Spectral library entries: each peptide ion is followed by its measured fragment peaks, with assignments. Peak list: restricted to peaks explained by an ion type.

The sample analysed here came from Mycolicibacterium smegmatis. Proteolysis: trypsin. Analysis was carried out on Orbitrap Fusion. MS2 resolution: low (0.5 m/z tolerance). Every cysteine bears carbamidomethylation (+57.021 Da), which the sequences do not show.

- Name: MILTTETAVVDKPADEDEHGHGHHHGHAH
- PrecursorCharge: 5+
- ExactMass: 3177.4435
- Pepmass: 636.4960
mz rel_int annotation
156.1 147 y1
209.1 66 y2-H2O
217.2 999 a2
227.1 136 y2
245.2 224 b2
403.2 56 y4-H2O
421.3 151 y4
558.3 129 y5
669.1 83 y18+++
675.4 72 y12++
797.6 144 y14++
881.6 98 y16-H2O++
889.4 79 y8
890.6 98 y16++
939.2 315 y17++ or b26+++
1003.2 139 y18++
1060.7 93 y19++
1109.9 60 y20++
Est. probability: 0.99

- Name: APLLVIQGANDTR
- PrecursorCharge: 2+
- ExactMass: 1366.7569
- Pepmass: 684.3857
mz rel_int annotation
141.2 212 a2
169.1 519 b2
175.2 397 y1
276.2 565 y2
282.1 531 b3
367.2 252 a4
395.2 401 b4
494.4 304 b5
607.4 176 b6
633.4 416 y6
761.4 276 y7
874.5 999 y8
875.4 253 y8 isotope
973.6 662 y9
974.5 230 y9 isotope
1086.6 308 y10
1199.8 171 y11
Est. probability: 0.99

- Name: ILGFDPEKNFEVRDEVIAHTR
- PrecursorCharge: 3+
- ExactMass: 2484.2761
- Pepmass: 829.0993
mz rel_int annotation
175.2 83 y1
199.1 426 a2
227.2 198 b2
284.2 137 b3
484.3 40 y4
546.2 46 b5
598.5 257 y10++
647.6 412 y16+++
663.2 40 y11++
686.0 105 y17+++ or b18-H2O+++
736.5 66 y12++
753.9 427 y19+++
791.7 379 y20+++
793.4 135 y13++
825.6 64 y7
857.6 236 y14++
940.7 68 y8
961.9 106 y16-H2O++ or y16-NH3++
970.5 999 y16++
1028.2 290 y17++ or b18-H2O++
1130.4 801 y19++
1186.8 138 y20++
Est. probability: 0.99

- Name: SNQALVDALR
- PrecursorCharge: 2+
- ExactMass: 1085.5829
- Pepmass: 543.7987
mz rel_int annotation
175.1 378 y1
184.0 69 b2-H2O
185.1 223 b2-NH3
202.1 320 b2
288.1 138 y2
313.1 371 b3-NH3
330.2 244 b3
359.2 570 y3
384.2 137 b4-NH3
401.2 156 b4
474.3 501 y4
475.3 188 y4 isotope
573.4 680 y5
574.2 91 y5 isotope
686.4 826 y6
687.4 228 y6 isotope
757.4 999 y7
758.5 221 y7 isotope
868.5 136 y8-NH3
885.5 314 y8
886.7 91 y8 isotope
Est. probability: 0.99